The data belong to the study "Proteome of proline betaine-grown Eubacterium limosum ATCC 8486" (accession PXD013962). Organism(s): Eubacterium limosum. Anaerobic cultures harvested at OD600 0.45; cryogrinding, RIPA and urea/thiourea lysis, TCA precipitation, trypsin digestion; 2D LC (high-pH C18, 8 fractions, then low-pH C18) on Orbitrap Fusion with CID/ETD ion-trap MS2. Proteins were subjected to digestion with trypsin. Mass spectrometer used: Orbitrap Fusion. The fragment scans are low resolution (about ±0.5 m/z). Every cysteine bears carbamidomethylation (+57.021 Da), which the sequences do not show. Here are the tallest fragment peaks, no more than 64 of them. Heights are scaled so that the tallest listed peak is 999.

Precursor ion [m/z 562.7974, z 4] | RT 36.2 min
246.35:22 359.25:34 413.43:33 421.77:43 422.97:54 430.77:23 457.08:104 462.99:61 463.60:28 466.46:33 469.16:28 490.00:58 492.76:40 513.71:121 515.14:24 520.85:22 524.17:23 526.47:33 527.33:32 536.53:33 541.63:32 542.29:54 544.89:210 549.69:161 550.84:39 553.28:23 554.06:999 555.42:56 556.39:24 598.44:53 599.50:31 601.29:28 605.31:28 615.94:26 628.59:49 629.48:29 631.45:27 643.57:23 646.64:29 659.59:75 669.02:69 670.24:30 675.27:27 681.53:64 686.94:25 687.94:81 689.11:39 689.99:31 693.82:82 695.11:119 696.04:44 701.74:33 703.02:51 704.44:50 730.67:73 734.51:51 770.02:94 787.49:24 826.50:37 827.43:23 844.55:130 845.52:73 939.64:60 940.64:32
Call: GIAMEVSTAASCLIGGSNAVIVK
Reliability: firm, 99%
Alternative assignments: none in contention
Modified residues: only the fixed ones
Calculated mass: 2247.1603 Da
Explained intensity: 13%
Bond coverage: 7 of 22
From protein: Acetyl-CoA decarbonylase/synthase complex subunit delta (acsD, A0AAC9QTQ6)
Location: 272-294
Protein's organism: Eubacterium limosum
Residues the ladder does not order: G1-V6, S7-A9, A10-I14, G16-S17, N18-V20, V22-K23
Assignments:
246.35 22 y2
359.25 34 y3
413.43 33 none
421.77 43 none
422.97 54 none
430.77 23 none
457.08 104 none
462.99 61 none
463.60 28 none
466.46 33 none
469.16 28 none
490.00 58 none
492.76 40 none
513.71 121 none
515.14 24 none
520.85 22 none
524.17 23 none
526.47 33 none
527.33 32 none
536.53 33 none
541.63 32 none
542.29 54 none
544.89 210 none
549.69 161 none
550.84 39 none
553.28 23 none
554.06 999 none
555.42 56 none
556.39 24 none
598.44 53 none
599.50 31 none
601.29 28 b6
605.31 28 none
615.94 26 none
628.59 49 none
629.48 29 none
631.45 27 none
643.57 23 y6
646.64 29 none
659.59 75 none
669.02 69 none
670.24 30 none
675.27 27 none
681.53 64 none
686.94 25 none
687.94 81 none
689.11 39 none
689.99 31 none
693.82 82 b14-H2O 2+
695.11 119 y14 2+
696.04 44 none
701.74 33 none
703.02 51 none
704.44 50 none
730.67 73 none
734.51 51 none
770.02 94 none
787.49 24 y8
826.50 37 none
827.43 23 none
844.55 130 y9
845.52 73 y9 M+1
939.64 60 none
940.64 32 none